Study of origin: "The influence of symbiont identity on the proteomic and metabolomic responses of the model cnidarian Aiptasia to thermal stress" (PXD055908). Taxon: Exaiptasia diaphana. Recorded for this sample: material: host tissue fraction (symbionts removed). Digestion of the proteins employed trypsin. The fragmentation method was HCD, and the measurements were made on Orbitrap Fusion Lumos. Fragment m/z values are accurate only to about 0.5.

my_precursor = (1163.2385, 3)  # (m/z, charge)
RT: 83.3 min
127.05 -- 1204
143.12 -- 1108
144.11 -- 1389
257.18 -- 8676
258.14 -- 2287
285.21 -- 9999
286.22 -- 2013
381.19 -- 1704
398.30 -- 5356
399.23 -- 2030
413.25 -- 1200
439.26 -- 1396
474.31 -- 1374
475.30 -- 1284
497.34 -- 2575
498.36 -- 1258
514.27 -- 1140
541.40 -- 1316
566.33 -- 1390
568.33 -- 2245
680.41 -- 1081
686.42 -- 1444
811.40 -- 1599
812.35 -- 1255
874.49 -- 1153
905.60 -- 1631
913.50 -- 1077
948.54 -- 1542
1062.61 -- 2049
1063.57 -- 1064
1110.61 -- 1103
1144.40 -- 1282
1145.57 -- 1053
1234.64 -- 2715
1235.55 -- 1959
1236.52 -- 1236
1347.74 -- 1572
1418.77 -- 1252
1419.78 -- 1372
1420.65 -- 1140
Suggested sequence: (cam)-NILVSLGDTLTQEDADTIIALGDNHGSVEYEK
Chance of being right: 35%
Precursor neutral mass: 3486.694 Da
Fragment annotation:
ion	m/z
b2++	143.12
a1+	144.11
a2+	257.18
b2+	285.21
b3-NH3+	381.19
b3+	398.30
b3+ M+1	399.23
y3+	439.26
b4+	497.34
b5-H2O+	566.33
y4+	568.33
b6-NH3+	680.41
y7+	811.40
b17-H2O++	913.50
y8+	948.54
y9+	1062.61
y9+ M+1	1063.57
y11+	1234.64
y11+ M+1	1235.55
y12+	1347.74
y13+	1418.77
y13+ M+1	1419.78